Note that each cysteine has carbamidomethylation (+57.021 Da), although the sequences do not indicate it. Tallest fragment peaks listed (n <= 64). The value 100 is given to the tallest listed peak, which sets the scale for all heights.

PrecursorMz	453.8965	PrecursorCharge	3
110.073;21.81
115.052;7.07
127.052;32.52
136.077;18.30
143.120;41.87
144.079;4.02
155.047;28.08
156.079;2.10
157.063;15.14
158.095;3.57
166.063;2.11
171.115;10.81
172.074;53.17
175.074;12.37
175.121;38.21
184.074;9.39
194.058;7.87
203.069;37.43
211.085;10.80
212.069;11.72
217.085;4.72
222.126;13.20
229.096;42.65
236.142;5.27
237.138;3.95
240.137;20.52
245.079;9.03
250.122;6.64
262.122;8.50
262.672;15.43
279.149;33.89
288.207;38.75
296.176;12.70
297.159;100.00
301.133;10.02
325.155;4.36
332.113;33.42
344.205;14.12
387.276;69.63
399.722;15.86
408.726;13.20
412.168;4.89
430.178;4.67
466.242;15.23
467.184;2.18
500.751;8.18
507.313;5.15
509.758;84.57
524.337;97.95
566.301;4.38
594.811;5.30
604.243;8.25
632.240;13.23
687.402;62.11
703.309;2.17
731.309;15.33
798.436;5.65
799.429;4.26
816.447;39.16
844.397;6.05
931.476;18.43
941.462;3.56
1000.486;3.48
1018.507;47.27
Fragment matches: y1 +R = 175.121 | y2 +I = 288.207 | y3 +V = 387.276 | y4 +H = 524.337 | y4++ = 262.672 | y5 +Y = 687.402 | y5++ = 344.205 | y6 +E = 816.447 | y6++ = 408.726 | y7 +D = 931.476 | y7++ = 466.242 | y8 +S = 1018.507 | y8++ = 509.758 | y9++ +I = 566.301 | y10++ +G = 594.811 | b2 +GN = 172.074 | b3 +G = 229.096 | y1-NH3 = 158.095 | y4-NH3 = 507.313 | y6-H2O = 798.436 | y6-H2O++ = 399.722 | y8-H2O++ = 500.751 | b2-NH3 = 155.047 | b3-H2O = 211.085 | b3-NH3 = 212.069 | b4-NH3 = 325.155 | a2 = 144.079 | int(GI-CO) = 143.120 | int(GI) = 171.115 | int(SD-CO) = 175.074 | int(SD) = 203.069 | int(DE-CO) = 217.085 | int(HV) = 237.138 | int(DE) = 245.079 | int(YH) = 301.133 | int(SDE) = 332.113 | int(EYH-H2O) = 412.168 | int(EYH) = 430.178 | immonium H = 110.073 | immonium Y = 136.077
Matches:
* GNGISDEYHVIR (99%)
Elemental formula: C58H90N18O20
Calculated monoisotopic mass: 1358.6579 Da
Precursor error: +7.2 ppm
Matched intensity: 74%
Backbone bonds with an ion: 10 of 11
Precursor neutral mass: 1358.668 Da

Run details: The sample was prepared from Homo sapiens. Fragmentation = HCD.